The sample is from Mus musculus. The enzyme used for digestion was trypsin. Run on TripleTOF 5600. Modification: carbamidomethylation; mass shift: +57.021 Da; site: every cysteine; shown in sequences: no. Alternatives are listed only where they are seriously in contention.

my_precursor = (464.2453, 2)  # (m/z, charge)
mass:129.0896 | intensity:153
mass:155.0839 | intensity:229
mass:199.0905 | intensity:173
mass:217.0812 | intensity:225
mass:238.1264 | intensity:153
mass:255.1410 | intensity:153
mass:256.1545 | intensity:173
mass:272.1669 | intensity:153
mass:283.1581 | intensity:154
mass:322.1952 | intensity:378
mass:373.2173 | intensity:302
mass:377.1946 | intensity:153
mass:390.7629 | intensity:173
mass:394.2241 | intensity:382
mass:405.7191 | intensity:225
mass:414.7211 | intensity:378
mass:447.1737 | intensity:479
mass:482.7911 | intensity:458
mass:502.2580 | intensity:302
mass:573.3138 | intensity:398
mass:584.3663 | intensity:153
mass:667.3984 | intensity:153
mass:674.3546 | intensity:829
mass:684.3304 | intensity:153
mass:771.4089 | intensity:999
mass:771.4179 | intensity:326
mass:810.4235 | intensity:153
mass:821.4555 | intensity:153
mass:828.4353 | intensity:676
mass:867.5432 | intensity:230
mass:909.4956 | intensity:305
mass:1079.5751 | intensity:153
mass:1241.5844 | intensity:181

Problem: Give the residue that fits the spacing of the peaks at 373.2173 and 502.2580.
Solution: The gap is 129.0407, which matches glutamate (E), residue mass 129.0426.

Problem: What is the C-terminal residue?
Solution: R = arginine.

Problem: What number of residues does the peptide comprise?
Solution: The peptide is 9 residues long.

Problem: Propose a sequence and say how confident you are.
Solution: VGPTAETPR
Est. probability: 0.99
Runners-up: none

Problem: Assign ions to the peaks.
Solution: [(155.08, "internal GP"), (255.14, "y2-17"), (272.17, "y2"), (373.22, "y3"), (377.19, "y7-18^2+"), (405.72, "y8-18^2+"), (414.72, "y8^2+"), (502.26, "y4"), (573.31, "y5"), (674.35, "y6"), (771.41, "y7"), (810.42, "y8-18"), (828.44, "y8")]